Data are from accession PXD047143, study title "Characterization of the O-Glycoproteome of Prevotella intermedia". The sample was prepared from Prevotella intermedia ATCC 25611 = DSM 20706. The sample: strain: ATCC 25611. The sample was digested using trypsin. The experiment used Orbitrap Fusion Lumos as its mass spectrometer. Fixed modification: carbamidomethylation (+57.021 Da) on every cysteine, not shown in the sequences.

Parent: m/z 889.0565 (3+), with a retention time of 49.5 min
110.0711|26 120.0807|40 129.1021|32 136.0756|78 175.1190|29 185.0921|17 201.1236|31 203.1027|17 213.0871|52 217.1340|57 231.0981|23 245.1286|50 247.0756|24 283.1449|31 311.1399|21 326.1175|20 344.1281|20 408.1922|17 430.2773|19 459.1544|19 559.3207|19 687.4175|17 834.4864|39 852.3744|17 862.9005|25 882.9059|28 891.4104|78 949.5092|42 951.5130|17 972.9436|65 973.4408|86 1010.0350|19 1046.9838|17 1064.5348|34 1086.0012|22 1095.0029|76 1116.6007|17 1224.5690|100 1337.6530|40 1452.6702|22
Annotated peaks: 175.1190 = y1, 430.2773 = y4, 559.3207 = y5, 687.4175 = y6, 834.4864 = y7, 949.5092 = y8, 1064.5348 = y9, 1224.5690 = y10, 1337.6530 = y11, 1452.6702 = y12, 862.9005 = y15^2, 891.4104 = y16^2, 972.9436 = y17^2, 1095.0029 = y19^2, 231.0981 = b2, 1086.0012 = y19-H2O^2, 213.0871 = b2-H2O, 344.1281 = b3-H2O, 459.1544 = b4-H2O, 203.1027 = a2, 217.1340 = PF-CO internal, 245.1286 = PF internal, 247.0756 = MD internal, 283.1449 = FY-CO internal, 311.1399 = FY internal, 408.1922 = PFY internal, 120.0807 = imm. F, 136.0756 = imm. Y, 973.4408 = y17^2+i
Leading candidate: ETMDPFYGTGNDICDDFKEALAR - firm, 99%
Modifications: only the fixed ones
Elemental formula: C114H169N29O41S2
Calculated monoisotopic mass: 2664.1472 Da
Matched intensity: 83%
Cleavages seen: 15 of 22
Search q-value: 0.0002
Neutral mass: 2664.148 Da
Order not shown by the fragments: E1-T2, M3-D4, P5-F6, T9-N11, A20-A22